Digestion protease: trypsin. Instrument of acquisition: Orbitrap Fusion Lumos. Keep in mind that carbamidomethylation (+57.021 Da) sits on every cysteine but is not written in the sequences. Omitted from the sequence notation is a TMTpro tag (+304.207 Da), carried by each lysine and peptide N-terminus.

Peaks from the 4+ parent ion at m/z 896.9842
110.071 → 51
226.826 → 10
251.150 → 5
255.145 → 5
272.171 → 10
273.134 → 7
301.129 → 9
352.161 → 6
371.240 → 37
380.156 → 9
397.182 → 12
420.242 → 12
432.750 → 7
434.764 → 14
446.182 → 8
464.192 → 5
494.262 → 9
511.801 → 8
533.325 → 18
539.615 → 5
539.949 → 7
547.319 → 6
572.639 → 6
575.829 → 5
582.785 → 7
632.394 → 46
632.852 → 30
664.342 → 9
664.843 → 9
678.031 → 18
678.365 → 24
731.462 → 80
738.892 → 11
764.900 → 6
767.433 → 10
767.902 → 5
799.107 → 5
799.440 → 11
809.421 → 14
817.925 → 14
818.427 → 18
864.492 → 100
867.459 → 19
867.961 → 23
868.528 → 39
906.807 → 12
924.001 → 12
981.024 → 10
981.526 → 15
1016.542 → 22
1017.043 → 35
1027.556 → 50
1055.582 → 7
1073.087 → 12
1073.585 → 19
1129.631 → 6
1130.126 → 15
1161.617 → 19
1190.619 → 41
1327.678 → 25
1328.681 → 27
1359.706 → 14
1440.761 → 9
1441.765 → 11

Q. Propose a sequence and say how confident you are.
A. DLVVHPGAGNPDGTVLNALLHYYPPIADVPR (confidence 99%)

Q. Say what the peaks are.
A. 110.071 Imm-H, 251.150 internal LH, 255.145 y2-NH3, 272.171 y2, 273.134 internal HY-CO, 301.129 internal HY, 371.240 y3, 397.182 internal PGAGN, 420.242 b1, 432.750 y8++, 434.764 b5++, 464.192 internal HYY, 494.262 internal PPIAD, 511.801 b7++, 533.325 b2, 547.319 b8++, 575.829 b9++, 632.394 b3, 632.852 b10++, 664.342 y11++, 664.843 y11++ iso1, 731.462 b4, 738.892 b12++, 767.433 y7, 799.107 b21+++, 799.440 b21+++ iso1, 817.925 b14++, 818.427 b14++ iso1, 864.492 y8, 867.459 b15++, 867.961 b15++ iso1, 868.528 b5, 924.001 b16++, 981.024 b17++, 981.526 b17++ iso1, 1016.542 b18++, 1017.043 b18++ iso1, 1027.556 y9, 1073.087 b19++, 1073.585 b19++ iso1, 1129.631 b20++, 1130.126 b20++ iso1, 1190.619 y10, 1327.678 y11, 1328.681 y11 iso1, 1440.761 y12, 1441.765 y12 iso1

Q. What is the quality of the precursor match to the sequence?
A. Using the theoretical m/z of 896.9851, one obtains an error of -1.0 ppm.